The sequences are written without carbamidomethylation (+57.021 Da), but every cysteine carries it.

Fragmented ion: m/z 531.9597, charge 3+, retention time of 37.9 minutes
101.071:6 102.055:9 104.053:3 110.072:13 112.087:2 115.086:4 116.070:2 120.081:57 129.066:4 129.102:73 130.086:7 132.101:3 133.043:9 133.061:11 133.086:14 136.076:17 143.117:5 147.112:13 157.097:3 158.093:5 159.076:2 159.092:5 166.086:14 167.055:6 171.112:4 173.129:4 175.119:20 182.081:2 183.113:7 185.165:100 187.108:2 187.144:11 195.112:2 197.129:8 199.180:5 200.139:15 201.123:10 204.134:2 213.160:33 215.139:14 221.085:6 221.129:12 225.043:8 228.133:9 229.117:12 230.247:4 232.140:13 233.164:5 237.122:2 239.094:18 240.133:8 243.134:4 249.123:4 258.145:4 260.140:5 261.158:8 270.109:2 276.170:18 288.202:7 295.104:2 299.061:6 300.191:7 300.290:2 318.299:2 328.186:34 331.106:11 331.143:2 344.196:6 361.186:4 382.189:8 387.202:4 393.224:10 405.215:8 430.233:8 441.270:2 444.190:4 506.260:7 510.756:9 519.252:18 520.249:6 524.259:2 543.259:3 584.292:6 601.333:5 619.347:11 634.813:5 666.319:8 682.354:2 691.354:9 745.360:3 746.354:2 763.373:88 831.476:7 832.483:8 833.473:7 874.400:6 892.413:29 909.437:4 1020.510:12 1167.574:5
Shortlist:
#1 VILTFKEPFGTEGR (99%)
PTMs: none
Precursor error: +0.6 ppm
Source protein: Glucose-6-phosphate 1-dehydrogenase (G6PD, P11413)
Protein positions: 233-246
Species: Homo sapiens
Precursor neutral mass: 1592.857 Da
Fragment annotation:
a2+	185.165
y7+	763.373
imm(F)	120.081
b2+	213.160
y8+	892.413
y1+	175.119
internal FK	276.170
y5+	519.252
internal LT	215.139
y2+	232.140
internal TF-CO	221.129
y9+	1020.510
internal LT-CO	187.144
y12++	691.354
imm(E)	102.055
y9++	510.756
internal KE-H2O	240.133
internal FKE	405.215
y6+	666.319
internal LT-H2O	197.129
y7++	382.189
internal TFKE	506.260
y10++	584.292
y8-H2O+	874.400
y10+	1167.574
y11++	634.813
y1-NH3+	158.093
internal KE	258.145
internal FKE-H2O	387.202
y3+	361.186
internal TF	249.123
y7-H2O+	745.360
y7-NH3+	746.354
y12-H2O++	682.354
internal GT	159.076
imm(R-NH3)	112.087

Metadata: Organism of origin: Homo sapiens. Tandem mass spectra were obtained by HCD.